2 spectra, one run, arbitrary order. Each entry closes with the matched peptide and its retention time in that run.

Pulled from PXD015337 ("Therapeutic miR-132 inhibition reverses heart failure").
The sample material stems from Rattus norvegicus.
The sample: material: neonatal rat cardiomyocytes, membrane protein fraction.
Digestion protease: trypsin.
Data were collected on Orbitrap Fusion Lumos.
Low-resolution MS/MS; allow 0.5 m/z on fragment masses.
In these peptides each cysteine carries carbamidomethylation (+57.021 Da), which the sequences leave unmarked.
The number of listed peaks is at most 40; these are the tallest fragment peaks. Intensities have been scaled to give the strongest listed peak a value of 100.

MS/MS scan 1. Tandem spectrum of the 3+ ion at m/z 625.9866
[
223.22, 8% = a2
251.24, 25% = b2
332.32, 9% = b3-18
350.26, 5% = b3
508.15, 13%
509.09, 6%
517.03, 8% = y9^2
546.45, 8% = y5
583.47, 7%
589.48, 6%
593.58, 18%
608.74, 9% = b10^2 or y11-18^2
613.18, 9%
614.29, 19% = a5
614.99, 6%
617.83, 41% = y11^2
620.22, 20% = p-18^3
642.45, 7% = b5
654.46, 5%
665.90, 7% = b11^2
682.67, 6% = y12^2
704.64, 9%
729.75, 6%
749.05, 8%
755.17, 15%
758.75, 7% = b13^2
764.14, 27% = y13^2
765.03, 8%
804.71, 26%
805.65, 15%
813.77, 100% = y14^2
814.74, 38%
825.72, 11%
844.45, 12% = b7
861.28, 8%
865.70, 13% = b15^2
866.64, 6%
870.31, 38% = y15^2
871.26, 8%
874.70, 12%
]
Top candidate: HLVYESDQDKDGKLTK (prob. 99%)
Recorded at 11.7 min

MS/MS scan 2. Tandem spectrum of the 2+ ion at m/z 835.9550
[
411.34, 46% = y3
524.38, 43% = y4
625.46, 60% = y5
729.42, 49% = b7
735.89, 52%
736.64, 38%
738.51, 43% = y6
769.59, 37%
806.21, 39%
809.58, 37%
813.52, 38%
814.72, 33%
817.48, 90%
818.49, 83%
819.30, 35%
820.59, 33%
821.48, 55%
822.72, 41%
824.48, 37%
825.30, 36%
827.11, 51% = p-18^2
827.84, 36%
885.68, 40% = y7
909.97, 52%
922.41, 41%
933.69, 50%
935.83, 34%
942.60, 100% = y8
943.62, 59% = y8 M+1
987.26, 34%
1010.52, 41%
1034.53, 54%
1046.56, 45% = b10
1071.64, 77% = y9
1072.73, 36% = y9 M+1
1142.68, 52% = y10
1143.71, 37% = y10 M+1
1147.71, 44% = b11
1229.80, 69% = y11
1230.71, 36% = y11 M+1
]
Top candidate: SLQLSAEGFLTLTYK (prob. 99%)
Recorded at 81.5 min